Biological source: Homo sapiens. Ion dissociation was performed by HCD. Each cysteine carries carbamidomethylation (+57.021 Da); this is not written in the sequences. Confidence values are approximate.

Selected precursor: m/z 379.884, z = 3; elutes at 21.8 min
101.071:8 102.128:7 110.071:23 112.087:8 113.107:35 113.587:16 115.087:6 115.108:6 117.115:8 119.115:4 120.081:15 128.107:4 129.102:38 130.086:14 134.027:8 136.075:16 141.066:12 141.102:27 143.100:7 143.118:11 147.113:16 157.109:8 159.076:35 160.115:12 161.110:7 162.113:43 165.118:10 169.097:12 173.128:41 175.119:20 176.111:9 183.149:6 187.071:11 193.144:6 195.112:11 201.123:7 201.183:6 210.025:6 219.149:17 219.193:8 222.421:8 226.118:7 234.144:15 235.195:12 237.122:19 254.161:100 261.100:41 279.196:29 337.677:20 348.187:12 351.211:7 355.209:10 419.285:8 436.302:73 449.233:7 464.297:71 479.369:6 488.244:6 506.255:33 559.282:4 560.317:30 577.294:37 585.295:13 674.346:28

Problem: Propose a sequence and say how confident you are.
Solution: RPPLPAGTNSK
Probability: 99%

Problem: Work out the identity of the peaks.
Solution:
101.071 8 ?
102.128 7 ?
110.071 23 ?
112.087 8 imm R-NH3
113.107 35 ?
113.587 16 ?
115.087 6 ?
115.108 6 ?
117.115 8 ?
119.115 4 ?
120.081 15 ?
128.107 4 ?
129.102 38 y1-H2O
130.086 14 y1-NH3
134.027 8 ?
136.075 16 ?
141.066 12 ?
141.102 27 ?
143.100 7 ?
143.118 11 ?
147.113 16 y1
157.109 8 ?
159.076 35 ?
160.115 12 ?
161.110 7 ?
162.113 43 ?
165.118 10 ?
169.097 12 ?
173.128 41 ?
175.119 20 ?
176.111 9 b3^2+
183.149 6 ?
187.071 11 ?
193.144 6 ?
195.112 11 ?
201.123 7 ?
201.183 6 ?
210.025 6 ?
219.149 17 ?
219.193 8 ?
222.421 8 ?
226.118 7 int(PAG)
234.144 15 y2
235.195 12 ?
237.122 19 ?
254.161 100 b2
261.100 41 ?
279.196 29 ?
337.677 20 y7^2+
348.187 12 y3
351.211 7 b3
355.209 10 ?
419.285 8 ?
436.302 73 a4
449.233 7 y4
464.297 71 b4
479.369 6 ?
488.244 6 y5-H2O
506.255 33 y5
559.282 4 y6-H2O
560.317 30 ?
577.294 37 y6
585.295 13 ?
674.346 28 y7

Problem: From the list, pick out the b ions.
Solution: b2, b3 and b4.